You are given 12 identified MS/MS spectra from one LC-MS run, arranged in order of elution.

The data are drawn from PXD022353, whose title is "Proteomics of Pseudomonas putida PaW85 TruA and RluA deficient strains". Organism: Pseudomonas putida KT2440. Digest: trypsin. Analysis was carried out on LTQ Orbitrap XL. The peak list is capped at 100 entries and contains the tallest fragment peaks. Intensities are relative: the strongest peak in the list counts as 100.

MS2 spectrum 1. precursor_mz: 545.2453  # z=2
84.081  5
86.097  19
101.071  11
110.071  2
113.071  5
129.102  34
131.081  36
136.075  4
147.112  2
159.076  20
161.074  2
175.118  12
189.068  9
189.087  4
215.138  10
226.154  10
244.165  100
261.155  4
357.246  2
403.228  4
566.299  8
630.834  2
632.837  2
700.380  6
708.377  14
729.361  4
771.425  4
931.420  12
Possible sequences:
- SASDYYAAGGK	confident
Fragment matches: 84.081: imm K-NH3, 129.102: y1-H2O+, 131.081: a2+, 136.075: imm Y, 147.112: y1+, 159.076: b2+, 261.155: y3+, 403.228: y5+, 566.299: y6+, 729.361: y7+, 931.420: y9+

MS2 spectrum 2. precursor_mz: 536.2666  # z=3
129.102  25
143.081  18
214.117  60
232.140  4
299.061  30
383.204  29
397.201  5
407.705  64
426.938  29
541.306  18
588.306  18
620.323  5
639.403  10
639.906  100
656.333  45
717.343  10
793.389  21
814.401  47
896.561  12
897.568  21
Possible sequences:
- GRLVDDHPEVQEGR	probable
Fragment matches: 232.140: y2+, 397.201: b7++, 407.705: y7++, 541.306: b5+, 588.306: y5+, 656.333: b6+, 717.343: y6+, 793.389: b7+, 814.401: y7+

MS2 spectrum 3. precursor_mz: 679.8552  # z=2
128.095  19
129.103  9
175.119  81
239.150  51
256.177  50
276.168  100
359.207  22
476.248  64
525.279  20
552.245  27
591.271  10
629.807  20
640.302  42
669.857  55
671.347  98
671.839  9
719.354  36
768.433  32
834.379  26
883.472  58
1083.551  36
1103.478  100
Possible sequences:
- RVLNAVDDAETR	probable
Fragment matches: 175.119: y1+, 239.150: b2-NH3+, 256.177: b2+, 276.168: y2+, 476.248: y4+, 591.271: y5+, 671.347: parent-NH3++, 768.433: b7+, 883.472: b8+, 1083.551: b10+
Looks chimeric with: VRPGDDLEAAC(+57.02)R (2+, m/z 679.83): 525.279: b5+, 640.302: b6+, 719.354: y6+, 834.379: y7+, 1103.478: y10+

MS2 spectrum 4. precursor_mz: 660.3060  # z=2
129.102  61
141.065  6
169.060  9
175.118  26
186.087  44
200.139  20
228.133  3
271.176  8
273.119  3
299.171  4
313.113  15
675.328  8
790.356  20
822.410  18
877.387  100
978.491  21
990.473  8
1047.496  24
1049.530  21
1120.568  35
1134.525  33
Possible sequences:
- ANSGLSDEEIER	confident
Fragment matches: 169.060: b2-NH3+, 175.118: y1+, 186.087: b2+, 273.119: b3+, 313.113: b4-NH3+, 675.328: y5+, 790.356: y6+, 877.387: y7+, 990.473: y8+, 1047.496: y9+, 1134.525: y10+
Looks chimeric with: AKAAGVSQVAFDR (2+, m/z 660.36): 200.139: b2+, 271.176: b3+, 822.410: y7+, 978.491: y9+, 1049.530: y10+, 1120.568: y11+

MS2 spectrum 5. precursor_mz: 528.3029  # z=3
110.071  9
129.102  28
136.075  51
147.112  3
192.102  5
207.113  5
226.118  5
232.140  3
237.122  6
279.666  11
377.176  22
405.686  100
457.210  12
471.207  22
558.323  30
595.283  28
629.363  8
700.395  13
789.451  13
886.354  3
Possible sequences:
- LKLHDLYAAPQVSK	probable
Fragment matches: 110.071: imm H, 129.102: y1-H2O+, 136.075: imm Y, 147.112: y1+, 279.666: y5++, 558.323: y5+, 629.363: y6+, 700.395: y7+

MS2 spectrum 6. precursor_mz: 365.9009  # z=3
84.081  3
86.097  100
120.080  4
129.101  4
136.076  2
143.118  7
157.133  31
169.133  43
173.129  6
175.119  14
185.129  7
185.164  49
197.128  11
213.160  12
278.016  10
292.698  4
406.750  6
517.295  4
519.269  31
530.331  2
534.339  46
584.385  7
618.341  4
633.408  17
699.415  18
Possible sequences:
- ALVIDIRPAK	probable
Fragment matches: 84.081: imm K-NH3, 86.097: imm L/I, 129.101: y1-H2O+, 157.133: a2+, 185.129: b2+, 292.698: y5++, 406.750: y7++, 584.385: y5+, 699.415: y6+

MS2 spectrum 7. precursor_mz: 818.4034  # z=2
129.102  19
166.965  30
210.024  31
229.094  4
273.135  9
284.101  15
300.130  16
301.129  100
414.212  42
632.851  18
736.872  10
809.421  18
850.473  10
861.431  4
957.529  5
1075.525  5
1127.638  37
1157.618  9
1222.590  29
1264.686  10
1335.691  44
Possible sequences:
- YHLFDVSQEQELK	probable
Fragment matches: 129.102: y1-H2O+, 273.135: a2+, 301.129: b2+, 414.212: b3+, 736.872: y12++, 861.431: y7+, 1075.525: y9+, 1222.590: y10+, 1335.691: y11+

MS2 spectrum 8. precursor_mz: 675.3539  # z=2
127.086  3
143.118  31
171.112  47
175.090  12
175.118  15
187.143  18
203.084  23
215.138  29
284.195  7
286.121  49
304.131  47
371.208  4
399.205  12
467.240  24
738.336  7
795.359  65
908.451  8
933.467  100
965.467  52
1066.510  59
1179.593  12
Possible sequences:
- AVITGLGFETADR	confident
Fragment matches: 143.118: a2+, 171.112: b2+, 175.118: y1+, 187.143: int(IT-CO), 215.138: int(IT), 284.195: b3+, 738.336: y6+, 795.359: y7+, 908.451: y8+, 965.467: y9+, 1066.510: y10+, 1179.593: y11+

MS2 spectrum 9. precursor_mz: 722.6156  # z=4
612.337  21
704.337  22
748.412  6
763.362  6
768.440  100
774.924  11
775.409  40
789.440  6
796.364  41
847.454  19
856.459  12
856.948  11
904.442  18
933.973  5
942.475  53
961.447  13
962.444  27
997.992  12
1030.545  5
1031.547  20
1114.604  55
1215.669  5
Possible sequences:
- LGVAAEAYTQGDYPVHTPIDGSQIASVK	probable
Fragment matches: 612.337: b7+, 774.924: y15++, 775.409: b8+, 789.440: y8+, 847.454: y16-H2O++, 856.459: y16++, 933.973: y18-NH3++, 942.475: y18++, 997.992: y19-NH3++, 1114.604: y11+, 1215.669: y12+

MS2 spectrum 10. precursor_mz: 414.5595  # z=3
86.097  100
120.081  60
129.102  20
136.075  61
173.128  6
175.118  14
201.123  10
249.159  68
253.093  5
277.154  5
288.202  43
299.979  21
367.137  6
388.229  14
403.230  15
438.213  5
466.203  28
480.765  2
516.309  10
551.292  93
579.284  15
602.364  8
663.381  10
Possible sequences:
- DHGGVIFLDIR	confident
Fragment matches: 86.097: imm L/I, 120.081: imm F, 175.118: y1+, 253.093: b2+, 288.202: y2+, 367.137: b4+, 403.230: y3+, 466.203: b5+, 516.309: y4+, 551.292: a6+, 579.284: b6+, 663.381: y5+

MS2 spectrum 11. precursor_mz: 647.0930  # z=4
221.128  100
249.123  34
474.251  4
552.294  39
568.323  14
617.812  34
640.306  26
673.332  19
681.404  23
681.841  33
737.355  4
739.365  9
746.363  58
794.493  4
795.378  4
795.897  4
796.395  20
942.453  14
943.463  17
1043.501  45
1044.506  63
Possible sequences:
- IFHAVLLSNVEQMGVTTDDIARR	probable
Fragment matches: 474.251: y8++, 552.294: y10++, 568.323: b5+, 617.812: y11++, 673.332: y12-NH3++, 681.404: b6+, 681.841: y12++, 737.355: y13-H2O++, 746.363: y13++, 794.493: b7+, 795.897: y14++

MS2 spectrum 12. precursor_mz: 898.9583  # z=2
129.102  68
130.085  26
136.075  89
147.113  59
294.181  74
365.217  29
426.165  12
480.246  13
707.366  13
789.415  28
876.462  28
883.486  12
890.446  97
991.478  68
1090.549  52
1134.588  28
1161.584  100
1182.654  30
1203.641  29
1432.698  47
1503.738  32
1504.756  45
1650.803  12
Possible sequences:
- RAVEGTEFSILNDAFK	probable
Fragment matches: 129.102: y1-H2O+, 130.085: y1-NH3+, 147.113: y1+, 294.181: y2+, 365.217: y3+, 480.246: y4+, 707.366: y6+, 890.446: b8+, 1090.549: b10+, 1203.641: b11+, 1432.698: b13+, 1503.738: b14+, 1650.803: b15+